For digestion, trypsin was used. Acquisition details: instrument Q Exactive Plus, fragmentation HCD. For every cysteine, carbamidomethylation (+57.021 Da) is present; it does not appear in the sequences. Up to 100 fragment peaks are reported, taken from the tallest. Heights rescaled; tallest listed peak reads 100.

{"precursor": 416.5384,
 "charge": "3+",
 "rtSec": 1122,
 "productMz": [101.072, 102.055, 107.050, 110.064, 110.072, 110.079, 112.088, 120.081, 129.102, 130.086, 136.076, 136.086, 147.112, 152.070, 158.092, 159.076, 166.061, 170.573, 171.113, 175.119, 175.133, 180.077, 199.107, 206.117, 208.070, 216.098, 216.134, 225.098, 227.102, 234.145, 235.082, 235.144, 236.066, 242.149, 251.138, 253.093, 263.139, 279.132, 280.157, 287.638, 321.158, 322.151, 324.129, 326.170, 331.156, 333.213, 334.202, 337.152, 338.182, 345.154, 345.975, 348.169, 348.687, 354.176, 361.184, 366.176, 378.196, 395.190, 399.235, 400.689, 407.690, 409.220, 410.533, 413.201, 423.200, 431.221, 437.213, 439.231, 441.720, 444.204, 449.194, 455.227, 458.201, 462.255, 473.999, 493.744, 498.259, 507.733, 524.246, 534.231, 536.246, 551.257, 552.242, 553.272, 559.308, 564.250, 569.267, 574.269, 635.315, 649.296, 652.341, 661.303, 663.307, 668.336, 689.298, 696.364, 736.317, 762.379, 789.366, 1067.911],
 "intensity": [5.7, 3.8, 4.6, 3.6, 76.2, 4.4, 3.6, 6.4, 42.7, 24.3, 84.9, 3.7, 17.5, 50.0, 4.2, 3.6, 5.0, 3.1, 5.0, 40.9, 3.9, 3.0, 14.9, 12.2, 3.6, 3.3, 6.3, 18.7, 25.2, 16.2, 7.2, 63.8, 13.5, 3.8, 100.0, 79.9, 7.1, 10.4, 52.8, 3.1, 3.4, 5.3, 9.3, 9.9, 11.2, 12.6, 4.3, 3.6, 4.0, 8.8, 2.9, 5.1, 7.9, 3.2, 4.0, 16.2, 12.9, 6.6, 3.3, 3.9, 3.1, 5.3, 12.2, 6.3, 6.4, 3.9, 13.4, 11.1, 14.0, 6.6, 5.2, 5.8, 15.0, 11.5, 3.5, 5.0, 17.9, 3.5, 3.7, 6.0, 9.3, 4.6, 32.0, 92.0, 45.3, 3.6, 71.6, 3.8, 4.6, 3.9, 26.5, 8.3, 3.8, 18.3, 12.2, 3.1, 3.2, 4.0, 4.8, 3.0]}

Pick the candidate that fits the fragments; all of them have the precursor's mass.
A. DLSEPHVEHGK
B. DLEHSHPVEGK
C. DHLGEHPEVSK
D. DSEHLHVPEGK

It's C: DHLGEHPEVSK.

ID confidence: secure
Fragment annotation: b2 = 253.093, imm(H) = 110.072, y5 2+ = 280.157, y5 = 559.308, y1-H2O = 129.102, b5 = 552.242, y1-NH3 = 130.086, a2 = 225.098, y9 2+ = 498.259, y1 = 147.112, y2 = 234.145, b3 = 366.176, b8 2+ = 458.201, y8 2+ = 441.720, int HLGE = 437.213, y10 3+ = 378.196, y3 = 333.213, precursor-H2O 3+ = 410.533, b6 = 689.298, y4 = 462.255, int PEV = 326.170, int GEH = 324.129, b6 2+ = 345.154, a6 = 661.303, y6 2+ = 348.687, b2-H2O = 235.082, b4 = 423.200, y2-H2O = 216.134, int PEVS = 413.201, b5-H2O = 534.231, b8-H2O 2+ = 449.194, b3-H2O = 348.169, a3 = 338.182, imm(E) = 102.055, a5 = 524.246, b9 2+ = 507.733, y6 = 696.364